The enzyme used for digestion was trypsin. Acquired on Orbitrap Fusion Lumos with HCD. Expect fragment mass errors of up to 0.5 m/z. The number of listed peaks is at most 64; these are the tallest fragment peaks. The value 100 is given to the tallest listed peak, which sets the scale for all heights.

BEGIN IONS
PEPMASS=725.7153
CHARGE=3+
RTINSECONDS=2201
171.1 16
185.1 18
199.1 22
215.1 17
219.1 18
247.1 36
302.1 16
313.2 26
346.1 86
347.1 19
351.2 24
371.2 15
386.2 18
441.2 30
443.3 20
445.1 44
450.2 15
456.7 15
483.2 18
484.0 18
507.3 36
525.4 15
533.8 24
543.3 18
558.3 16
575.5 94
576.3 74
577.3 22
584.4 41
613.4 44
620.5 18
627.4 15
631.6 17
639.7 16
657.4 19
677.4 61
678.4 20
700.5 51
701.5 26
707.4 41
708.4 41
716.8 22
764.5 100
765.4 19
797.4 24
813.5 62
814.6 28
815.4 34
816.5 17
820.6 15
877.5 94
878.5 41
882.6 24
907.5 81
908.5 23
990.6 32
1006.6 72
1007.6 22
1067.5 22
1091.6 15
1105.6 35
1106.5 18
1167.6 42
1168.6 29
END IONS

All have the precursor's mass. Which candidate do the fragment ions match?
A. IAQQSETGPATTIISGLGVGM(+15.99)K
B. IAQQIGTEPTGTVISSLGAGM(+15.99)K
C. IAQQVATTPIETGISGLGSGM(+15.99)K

Which one? A, IAQQSETGPATTIISGLGVGM(+15.99)K. Matched b and y ions by option: 14 for A, 4 for B and 7 for C.

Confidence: 99%
Marked peaks: b2 185.1; b3 313.2; y3 351.2; b4 441.2; y4 450.2; y5 507.3; b11-H2O^2 533.8; b12-H2O^2 584.4; y6 620.5; b6 657.4; y7 677.4; y7 M+1 678.4; y8 764.5; y8 M+1 765.4; b8-H2O 797.4; b8 815.4; b8 M+1 816.5; y9 877.5; y9 M+1 878.5; y10 990.6; b11-NH3 1067.5; y11 1091.6